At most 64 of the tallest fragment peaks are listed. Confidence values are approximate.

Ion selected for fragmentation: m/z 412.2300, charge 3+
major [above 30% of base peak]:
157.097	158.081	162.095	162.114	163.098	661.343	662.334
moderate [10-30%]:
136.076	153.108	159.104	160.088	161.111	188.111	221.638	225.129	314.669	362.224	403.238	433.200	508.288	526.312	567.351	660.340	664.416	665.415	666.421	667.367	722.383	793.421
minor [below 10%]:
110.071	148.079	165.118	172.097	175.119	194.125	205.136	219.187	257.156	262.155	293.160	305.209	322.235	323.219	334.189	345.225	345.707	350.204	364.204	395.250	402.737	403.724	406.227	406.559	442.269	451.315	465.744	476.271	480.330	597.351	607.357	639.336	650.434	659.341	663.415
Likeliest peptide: [+304.2054]-HADVYVAR
Est. probability: 90%
Runners-up: none found
Formula: C48[13C]7H87N16[15N]O15 | Theoretical neutral mass: 1233.6773 Da | Intensity explained: 14% | Cleavages seen: 6 of 7 | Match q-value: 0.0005 | Source protein: Urease accessory protein UreD (PTTT1_LOCUS42006, A0A8J9T3F5) | Protein's organism: Phaeodactylum tricornutum | Neutral mass: 1233.668 Da
Fragment assignments: 175.12 = y(1); 345.23 = y(3); 508.29 = y(4); 607.36 = y(5); 722.38 = y(6); 793.42 = y(7); 442.27 = b(1); 221.64 = b(1)^2; 257.16 = b(2)^2; 314.67 = b(3)^2; 364.20 = b(4)^2; 406.23 = precursor-H2O^3; 406.56 = precursor-NH3^3; 110.07 = imm H; 136.08 = imm Y

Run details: Taxon: Phaeodactylum tricornutum. Sample conditions: material: cells. The proteins underwent trypsin digestion. Acquisition instrument: LTQ Orbitrap Velos.